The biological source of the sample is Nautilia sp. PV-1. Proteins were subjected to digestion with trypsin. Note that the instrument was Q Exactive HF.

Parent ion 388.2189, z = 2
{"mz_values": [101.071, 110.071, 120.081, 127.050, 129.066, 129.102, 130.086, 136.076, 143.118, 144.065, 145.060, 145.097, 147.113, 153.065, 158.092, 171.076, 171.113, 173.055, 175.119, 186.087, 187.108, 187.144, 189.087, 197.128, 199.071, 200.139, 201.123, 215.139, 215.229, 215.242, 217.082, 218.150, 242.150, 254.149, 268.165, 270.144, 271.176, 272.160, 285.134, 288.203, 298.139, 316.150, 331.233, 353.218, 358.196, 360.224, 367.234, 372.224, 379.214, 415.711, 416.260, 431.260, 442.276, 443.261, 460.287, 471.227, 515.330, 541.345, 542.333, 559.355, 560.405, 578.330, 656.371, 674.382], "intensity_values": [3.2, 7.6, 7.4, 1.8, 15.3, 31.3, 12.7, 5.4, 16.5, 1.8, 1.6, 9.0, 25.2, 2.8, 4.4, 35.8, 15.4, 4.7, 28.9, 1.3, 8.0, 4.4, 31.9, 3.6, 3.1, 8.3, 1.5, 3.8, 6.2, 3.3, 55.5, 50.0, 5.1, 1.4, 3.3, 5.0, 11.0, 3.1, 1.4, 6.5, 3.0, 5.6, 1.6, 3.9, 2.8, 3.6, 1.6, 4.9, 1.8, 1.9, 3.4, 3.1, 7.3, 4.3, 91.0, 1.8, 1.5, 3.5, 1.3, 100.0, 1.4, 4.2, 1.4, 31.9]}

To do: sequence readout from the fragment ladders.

The neutral mass calculated from the precursor m/z 388.2189 and charge 2+ is 774.423 Da.

y-ion series, C-terminus onward, starting at 19.018 (water plus a proton):
y1 175.119: +156.101 = R
y2 288.203: +113.084 = L/I
y4 460.287: +172.084 = a gap (could be A + T, in either order)
y5 559.355: +99.068 = V
y6 674.382: +115.027 = D
Going from the last y ion to the whole peptide (MH+): 101.05 = T

b series (read from the N-terminus; start 1.007, a proton):
b2 217.082: +216.075 = a gap (could be D + T, or E + S, in either order)
b3 316.150: +99.068 = V

What the steps support is TDV[172.084]LR; they leave the rest open. L stands for leucine or isoleucine, which have the same mass.

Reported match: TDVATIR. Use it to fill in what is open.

AT weighs 172.085, for the gap of 172.084.
Whole peptide: calculated 774.424 Da, measured 774.423.

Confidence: secure
Marked peaks:
int VA-CO	143.118
y1-NH3	158.092
int VA	171.113
y1	175.119
int TI-CO	187.144
a2	189.087
int TI-H2O	197.128
b2-H2O	199.071
int TI	215.139
b2	217.082
int VAT-H2O	254.149
y2-NH3	271.176
int VAT	272.160
y2	288.203
b3-H2O	298.139
b3	316.150
y3-NH3	372.224
p-H2O(2+)	379.214
y4-H2O	442.276
y4-NH3	443.261
y4	460.287
y5-H2O	541.345
y5-NH3	542.333
y5	559.355
y6-H2O	656.371
y6	674.382